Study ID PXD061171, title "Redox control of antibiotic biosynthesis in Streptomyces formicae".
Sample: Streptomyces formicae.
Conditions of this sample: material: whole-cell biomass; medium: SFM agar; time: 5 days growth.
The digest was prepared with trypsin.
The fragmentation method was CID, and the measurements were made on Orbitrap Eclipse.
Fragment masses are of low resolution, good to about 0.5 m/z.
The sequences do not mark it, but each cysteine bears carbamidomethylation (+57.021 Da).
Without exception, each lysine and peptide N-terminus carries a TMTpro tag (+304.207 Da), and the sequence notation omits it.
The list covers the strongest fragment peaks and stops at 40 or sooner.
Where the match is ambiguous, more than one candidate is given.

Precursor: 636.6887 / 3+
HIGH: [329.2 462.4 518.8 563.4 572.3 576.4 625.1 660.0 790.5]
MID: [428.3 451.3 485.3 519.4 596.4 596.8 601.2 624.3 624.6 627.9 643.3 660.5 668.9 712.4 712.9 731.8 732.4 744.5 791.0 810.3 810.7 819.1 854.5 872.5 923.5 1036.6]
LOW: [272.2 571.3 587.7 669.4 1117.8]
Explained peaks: y2 at 272.2, y3 at 329.2, y4 at 428.3, y5 at 485.3, y6 at 572.3, y7 at 643.3, y8 at 744.5, y9 at 872.5, b5 at 923.5, b5^2 at 462.4, b6 at 1036.6, b6^2 at 518.8, b9^2 at 668.9, b10^2 at 712.4, b12^2 at 790.5, b13^2 at 819.1, y9-18 at 854.5, b8-18^2 at 624.6, b9-18^2 at 660.0, b4 or b13-18^2 at 810.3
Matches: {"QTFELLQTASGVGPR": 0.99}
Elemental formula: C78[13C]7H139N21[15N]2O26
Calculated mass: 1907.0437 Da
Error: +0.3 ppm
Explained intensity: 51%
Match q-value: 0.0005
Protein's organism: Streptomyces formicae
Measured neutral mass: 1907.044 Da
Order not shown by the fragments: Q1-L5, P14-R15